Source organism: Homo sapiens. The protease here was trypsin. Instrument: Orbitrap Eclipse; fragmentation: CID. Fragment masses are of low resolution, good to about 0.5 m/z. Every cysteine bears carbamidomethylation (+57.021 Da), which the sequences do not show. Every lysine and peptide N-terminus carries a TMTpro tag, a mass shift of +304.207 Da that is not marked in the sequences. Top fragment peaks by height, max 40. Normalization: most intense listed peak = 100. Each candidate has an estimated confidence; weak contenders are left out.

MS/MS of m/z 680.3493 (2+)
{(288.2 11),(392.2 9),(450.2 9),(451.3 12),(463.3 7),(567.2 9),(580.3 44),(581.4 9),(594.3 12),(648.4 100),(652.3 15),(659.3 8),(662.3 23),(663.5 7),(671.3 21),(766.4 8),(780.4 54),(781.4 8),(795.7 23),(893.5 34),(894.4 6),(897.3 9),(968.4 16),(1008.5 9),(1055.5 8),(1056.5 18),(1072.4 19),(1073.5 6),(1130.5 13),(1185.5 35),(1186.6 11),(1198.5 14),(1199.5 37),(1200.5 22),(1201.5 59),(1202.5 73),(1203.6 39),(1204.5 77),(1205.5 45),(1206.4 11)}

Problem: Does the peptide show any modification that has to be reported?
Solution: Nope.

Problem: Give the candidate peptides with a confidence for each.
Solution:
1) SAMGELYER	99%

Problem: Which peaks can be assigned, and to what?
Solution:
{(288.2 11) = ?,(392.2 9) = b1,(450.2 9) = y3-NH3,(451.3 12) = ?,(463.3 7) = b2,(567.2 9) = ?,(580.3 44) = y4,(581.4 9) = y4 M+1,(594.3 12) = b3,(648.4 100) = ?,(652.3 15) = ?,(659.3 8) = ?,(662.3 23) = ?,(663.5 7) = ?,(671.3 21) = p-H2O(2+),(766.4 8) = y6,(780.4 54) = b5,(781.4 8) = b5 M+1,(795.7 23) = ?,(893.5 34) = b6,(894.4 6) = b6 M+1,(897.3 9) = y7,(968.4 16) = y8,(1008.5 9) = ?,(1055.5 8) = ?,(1056.5 18) = b7,(1072.4 19) = ?,(1073.5 6) = ?,(1130.5 13) = ?,(1185.5 35) = b8,(1186.6 11) = b8 M+1,(1198.5 14) = ?,(1199.5 37) = ?,(1200.5 22) = ?,(1201.5 59) = ?,(1202.5 73) = ?,(1203.6 39) = ?,(1204.5 77) = ?,(1205.5 45) = ?,(1206.4 11) = ?}

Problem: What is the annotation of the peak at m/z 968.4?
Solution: m/z: 968.4 | Ion: y8 | Description: the last 8 residues (AMGELYER), charge 1+

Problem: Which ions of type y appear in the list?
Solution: y4, y6, y7 and y8.

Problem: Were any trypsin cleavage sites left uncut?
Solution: It has none.